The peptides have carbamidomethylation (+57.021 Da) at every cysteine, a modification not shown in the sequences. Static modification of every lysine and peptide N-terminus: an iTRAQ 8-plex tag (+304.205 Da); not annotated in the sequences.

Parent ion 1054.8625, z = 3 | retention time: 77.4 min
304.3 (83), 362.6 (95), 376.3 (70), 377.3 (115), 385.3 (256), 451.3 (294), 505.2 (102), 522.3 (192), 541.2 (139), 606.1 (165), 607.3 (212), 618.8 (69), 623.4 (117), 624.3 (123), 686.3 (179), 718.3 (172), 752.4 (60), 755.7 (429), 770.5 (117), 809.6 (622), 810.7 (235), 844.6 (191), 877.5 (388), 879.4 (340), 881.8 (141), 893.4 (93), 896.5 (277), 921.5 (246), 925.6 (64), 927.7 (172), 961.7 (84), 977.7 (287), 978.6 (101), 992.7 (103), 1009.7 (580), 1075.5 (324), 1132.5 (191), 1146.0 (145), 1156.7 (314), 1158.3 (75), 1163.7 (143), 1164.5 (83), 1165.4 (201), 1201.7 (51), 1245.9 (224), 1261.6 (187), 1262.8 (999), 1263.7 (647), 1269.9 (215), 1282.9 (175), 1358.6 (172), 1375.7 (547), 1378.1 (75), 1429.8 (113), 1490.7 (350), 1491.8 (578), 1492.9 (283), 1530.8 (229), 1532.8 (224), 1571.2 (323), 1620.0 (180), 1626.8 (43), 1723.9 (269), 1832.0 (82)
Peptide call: AETSDVANAVLDGADCIM(+15.99)LSGETAK (99%)
Monoisotopic mass: 3161.5682 Da
Precursor mass error: -0.8 ppm
Cleavages seen: 15 of 24
Protein: Pyruvate kinase PKLR (Pklr, P12928)
Position in protein: 386-410
Order not fixed by the main ion series: E2-A9, G13-D15
Fragment matches:
* 1262.8 = b10
* 1263.7 = b10 iso1
* 809.6 = y5
* 1009.7 = y7
* 1375.7 = b11
* 1490.7 = b12
* 879.4 = y6-NH3 or a6
* 1075.5 = b8-NH3
* 1156.7 = y8
* 451.3 = y1
* 896.5 = y6
* 810.7 = y5 iso1
* 1269.9 = y9
* 522.3 = y2
* 1261.6 = b22-H2O^2+
* 1163.7 = b9
* 623.4 = y3
* 1429.8 = y10
* 376.3 = b1
* 752.4 = y4

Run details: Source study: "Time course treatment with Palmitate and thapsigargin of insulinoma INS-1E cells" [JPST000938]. Derived from Rattus rattus. The sample: material: INS-1E insulinoma cells; strain: INS-1E. The proteins underwent trypsin digestion. Spectra were acquired by CID fragmentation; the instrument was LTQ Orbitrap Velos. Expect fragment mass errors of up to 0.5 m/z.